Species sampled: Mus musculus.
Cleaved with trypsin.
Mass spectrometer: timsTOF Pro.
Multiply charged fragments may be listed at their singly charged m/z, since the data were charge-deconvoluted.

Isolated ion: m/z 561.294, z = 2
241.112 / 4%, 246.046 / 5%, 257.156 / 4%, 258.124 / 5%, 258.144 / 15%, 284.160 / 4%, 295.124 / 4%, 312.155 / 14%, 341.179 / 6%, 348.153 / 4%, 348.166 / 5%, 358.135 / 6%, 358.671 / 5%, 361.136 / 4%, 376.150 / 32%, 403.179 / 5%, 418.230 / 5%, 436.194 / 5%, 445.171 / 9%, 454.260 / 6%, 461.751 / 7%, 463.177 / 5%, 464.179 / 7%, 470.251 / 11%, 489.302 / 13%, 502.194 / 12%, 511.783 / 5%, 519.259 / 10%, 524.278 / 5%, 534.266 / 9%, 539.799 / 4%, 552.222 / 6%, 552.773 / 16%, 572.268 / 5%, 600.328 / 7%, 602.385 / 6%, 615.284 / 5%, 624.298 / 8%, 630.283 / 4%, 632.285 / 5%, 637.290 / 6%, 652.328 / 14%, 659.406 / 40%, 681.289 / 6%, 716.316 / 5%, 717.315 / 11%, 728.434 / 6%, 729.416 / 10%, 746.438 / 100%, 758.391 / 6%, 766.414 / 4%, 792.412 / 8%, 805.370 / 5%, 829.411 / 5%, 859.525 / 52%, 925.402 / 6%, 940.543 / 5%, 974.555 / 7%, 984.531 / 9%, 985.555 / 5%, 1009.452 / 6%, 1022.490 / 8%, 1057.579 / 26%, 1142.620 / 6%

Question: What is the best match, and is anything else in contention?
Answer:
1) M(ox)DLSGITLQK | confident, 99%

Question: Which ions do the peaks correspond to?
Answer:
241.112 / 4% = none, 246.046 / 5% = none, 257.156 / 4% = none, 258.124 / 5% = none, 258.144 / 15% = y(2)-NH3, 284.160 / 4% = none, 295.124 / 4% = none, 312.155 / 14% = b(3)-CH4SO, 341.179 / 6% = none, 348.153 / 4% = a(3), 348.166 / 5% = none, 358.135 / 6% = none, 358.671 / 5% = none, 361.136 / 4% = none, 376.150 / 32% = b(3), 403.179 / 5% = none, 418.230 / 5% = none, 436.194 / 5% = none, 445.171 / 9% = b(4)-H2O, 454.260 / 6% = none, 461.751 / 7% = none, 463.177 / 5% = b(4), 464.179 / 7% = none, 470.251 / 11% = none, 489.302 / 13% = y(4), 502.194 / 12% = b(5)-H2O, 511.783 / 5% = none, 519.259 / 10% = none, 524.278 / 5% = none, 534.266 / 9% = none, 539.799 / 4% = none, 552.222 / 6% = none, 552.773 / 16% = none, 572.268 / 5% = none, 600.328 / 7% = none, 602.385 / 6% = y(5), 615.284 / 5% = b(6)-H2O, 624.298 / 8% = none, 630.283 / 4% = none, 632.285 / 5% = none, 637.290 / 6% = none, 652.328 / 14% = none, 659.406 / 40% = y(6), 681.289 / 6% = none, 716.316 / 5% = b(7)-H2O, 717.315 / 11% = none, 728.434 / 6% = y(7)-H2O, 729.416 / 10% = y(7)-NH3, 746.438 / 100% = y(7), 758.391 / 6% = none, 766.414 / 4% = none, 792.412 / 8% = none, 805.370 / 5% = none, 829.411 / 5% = b(8)-H2O, 859.525 / 52% = y(8), 925.402 / 6% = none, 940.543 / 5% = none, 974.555 / 7% = y(9), 984.531 / 9% = none, 985.555 / 5% = none, 1009.452 / 6% = none, 1022.490 / 8% = none, 1057.579 / 26% = none, 1142.620 / 6% = none

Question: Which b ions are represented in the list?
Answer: b3 and b4.